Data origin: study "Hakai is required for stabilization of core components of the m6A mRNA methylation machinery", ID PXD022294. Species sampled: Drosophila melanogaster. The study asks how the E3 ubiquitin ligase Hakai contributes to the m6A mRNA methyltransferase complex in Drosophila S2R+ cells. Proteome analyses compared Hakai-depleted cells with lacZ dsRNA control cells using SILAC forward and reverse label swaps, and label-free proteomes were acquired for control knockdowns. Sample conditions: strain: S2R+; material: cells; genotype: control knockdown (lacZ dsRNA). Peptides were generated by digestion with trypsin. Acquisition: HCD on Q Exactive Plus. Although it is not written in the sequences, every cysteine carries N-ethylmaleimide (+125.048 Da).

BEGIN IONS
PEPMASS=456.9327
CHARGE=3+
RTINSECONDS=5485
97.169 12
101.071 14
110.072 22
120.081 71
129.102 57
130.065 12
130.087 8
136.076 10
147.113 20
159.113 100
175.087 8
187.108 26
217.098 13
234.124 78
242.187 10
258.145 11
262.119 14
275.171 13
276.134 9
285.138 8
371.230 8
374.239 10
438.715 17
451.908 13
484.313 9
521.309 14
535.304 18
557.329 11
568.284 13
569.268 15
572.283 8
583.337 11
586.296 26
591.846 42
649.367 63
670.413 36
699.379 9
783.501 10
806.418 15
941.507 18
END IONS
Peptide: SVIKELIQSSHK, probability 99%
Modified residues: none
Formula: C60H105N17O19
Calculated monoisotopic mass: 1367.7773 Da
Precursor mass error: -0.7 ppm
Intensity explained: 57%
Bonds covered: 7 of 11
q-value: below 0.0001
Residues whose order the peaks leave open: S1-V2, Q8-H11
Marked peaks: 101.071 Q immonium, 110.072 H immonium, 129.102 y1-H2O, 130.087 y1-NH3, 147.113 y1, 159.113 a2, 187.108 b2, 242.187 int. IK, 258.145 int. KE, 285.138 y5-NH3(2+), 371.230 int. IKE, 484.313 int. IKEL, 535.304 y9(2+), 557.329 b5, 568.284 y5-H2O, 569.268 y5-NH3, 583.337 y10-NH3(2+), 586.296 y5, 591.846 y10(2+), 670.413 b6, 699.379 y6, 783.501 b7, 941.507 y8